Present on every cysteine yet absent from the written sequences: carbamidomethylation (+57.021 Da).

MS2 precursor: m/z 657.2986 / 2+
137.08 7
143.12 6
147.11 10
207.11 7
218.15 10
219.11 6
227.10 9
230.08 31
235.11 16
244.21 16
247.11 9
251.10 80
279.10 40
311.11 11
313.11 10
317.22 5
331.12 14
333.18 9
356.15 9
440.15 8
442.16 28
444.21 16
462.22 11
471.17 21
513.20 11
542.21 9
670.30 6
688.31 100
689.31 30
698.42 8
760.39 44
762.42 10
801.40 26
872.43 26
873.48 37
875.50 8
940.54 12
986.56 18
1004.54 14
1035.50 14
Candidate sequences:
  DYYALPEEDAK - 0.99
Modifications: none
Molecular formula: C59H84N12O22
Precursor error: +0.3 ppm
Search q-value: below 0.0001
From protein: Protein transport protein SEC23 (EHI_008730, A0A8U0WPW4)
Protein positions: 644-654
Precursor neutral mass: 1312.583 Da
Order not shown by the fragments: D1-Y2, P6-E7
Peak identities: 147.11 (y1); 207.11 (int(YA-CO)); 218.15 (y2); 227.10 (int(PE)); 235.11 (int(YA)); 251.10 (a2); 279.10 (b2); 333.18 (y3); 356.15 (int(PEE)); 442.16 (b3); 444.21 (y4-H2O); 462.22 (y4); 471.17 (int(PEED)); 513.20 (b4); 542.21 (int(PEEDA)); 670.30 (y6-H2O); 688.31 (y6); 801.40 (y7); 872.43 (y8); 1035.50 (y9)
Likely co-fragmented peptide: YM[Oxidation]ELAQM[Oxidation]VGLK/2 at m/z 657.82, with 311.11 (b2); 317.22 (y3); 440.15 (b3); 762.42 (y7); 875.50 (y8); 1004.54 (y9)

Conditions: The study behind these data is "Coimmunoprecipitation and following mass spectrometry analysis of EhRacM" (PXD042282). Source organism: Entamoeba histolytica HM-1:IMSS. Recorded for this sample: strain: HM-1:IMSS; material: trophozoites; genotype: HA-EhRacM overexpression; treatment: DSP crosslinking; medium: BIS medium; extract: anti-HA co-immunoprecipitation eluate. The proteins had been digested by trypsin. The mass spectrometer used for acquisition was Orbitrap Fusion Lumos.